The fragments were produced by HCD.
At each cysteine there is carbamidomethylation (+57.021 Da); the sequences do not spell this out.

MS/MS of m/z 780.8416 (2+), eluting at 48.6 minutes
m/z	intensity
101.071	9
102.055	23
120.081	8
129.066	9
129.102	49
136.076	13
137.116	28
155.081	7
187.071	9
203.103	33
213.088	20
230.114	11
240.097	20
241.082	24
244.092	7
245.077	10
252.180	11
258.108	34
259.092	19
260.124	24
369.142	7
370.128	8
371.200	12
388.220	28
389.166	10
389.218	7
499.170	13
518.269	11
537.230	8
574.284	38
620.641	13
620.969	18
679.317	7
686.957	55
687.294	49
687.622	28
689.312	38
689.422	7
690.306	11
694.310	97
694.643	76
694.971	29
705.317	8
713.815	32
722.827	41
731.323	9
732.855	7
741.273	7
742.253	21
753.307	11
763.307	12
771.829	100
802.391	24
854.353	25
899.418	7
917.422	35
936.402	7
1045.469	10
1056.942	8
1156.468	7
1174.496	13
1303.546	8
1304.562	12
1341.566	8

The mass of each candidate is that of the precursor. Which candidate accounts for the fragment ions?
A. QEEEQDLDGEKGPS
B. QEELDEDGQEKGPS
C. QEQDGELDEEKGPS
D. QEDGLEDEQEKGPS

Answer: A (QEEEQDLDGEKGPS). Per candidate, the matched b and y ions number 9 for A, 5 for B, 5 for C and 5 for D.

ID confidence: 99%
Assignments: 101.071 -> a1, 102.055 -> imm E, 203.103 -> y2, 230.114 -> a2, 240.097 -> b2-H2O, 241.082 -> b2-NH3, 258.108 -> b2, 260.124 -> y3, 369.142 -> b3-H2O, 370.128 -> b3-NH3, 388.220 -> y4, 499.170 -> b4-NH3, 574.284 -> y6, 689.312 -> y7, 741.273 -> b6-H2O, 742.253 -> b6-NH3, 771.829 -> precursor-H2O 2+, 802.391 -> y8, 854.353 -> b7-H2O, 899.418 -> y9-H2O, 917.422 -> y9, 1045.469 -> y10